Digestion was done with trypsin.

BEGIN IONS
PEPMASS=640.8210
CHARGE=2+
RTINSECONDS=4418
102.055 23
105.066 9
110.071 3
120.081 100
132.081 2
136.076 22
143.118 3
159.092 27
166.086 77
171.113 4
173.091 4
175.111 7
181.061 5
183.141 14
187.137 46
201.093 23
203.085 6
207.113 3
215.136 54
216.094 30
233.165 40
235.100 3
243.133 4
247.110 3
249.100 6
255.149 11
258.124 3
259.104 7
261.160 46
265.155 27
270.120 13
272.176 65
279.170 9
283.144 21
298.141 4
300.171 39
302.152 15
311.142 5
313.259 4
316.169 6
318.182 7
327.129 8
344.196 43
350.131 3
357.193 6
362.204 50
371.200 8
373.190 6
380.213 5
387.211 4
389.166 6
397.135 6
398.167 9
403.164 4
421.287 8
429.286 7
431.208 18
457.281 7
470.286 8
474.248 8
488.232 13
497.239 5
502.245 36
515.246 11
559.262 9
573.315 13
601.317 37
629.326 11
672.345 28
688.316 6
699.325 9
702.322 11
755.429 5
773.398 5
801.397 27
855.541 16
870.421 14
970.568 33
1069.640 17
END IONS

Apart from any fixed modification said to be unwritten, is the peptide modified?
The answer is no.

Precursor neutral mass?
1279.627 Da, from (m/z − 1.00728) × 2.

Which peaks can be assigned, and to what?
166.086: y1 +F; 265.155: y2 +V; 300.171: b2 +WI; 431.208: b3 +M; 502.245: b4 +A; 601.317: b5 +V; 672.345: b6 +A; 801.397: b7 +E; 870.421: b8-H2O; 272.176: a2; 773.398: a7; 302.152: internal-MAV; 316.169: internal-IMA; 373.190: internal-MAVA; 102.055: imm. E; 120.081: imm. F; 159.092: imm. W

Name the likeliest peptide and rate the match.
WIMAVAESQVF (99%)

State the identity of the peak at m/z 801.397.
m/z 801.397 = b7; the first 7 residues (WIMAVAE), charge 1+.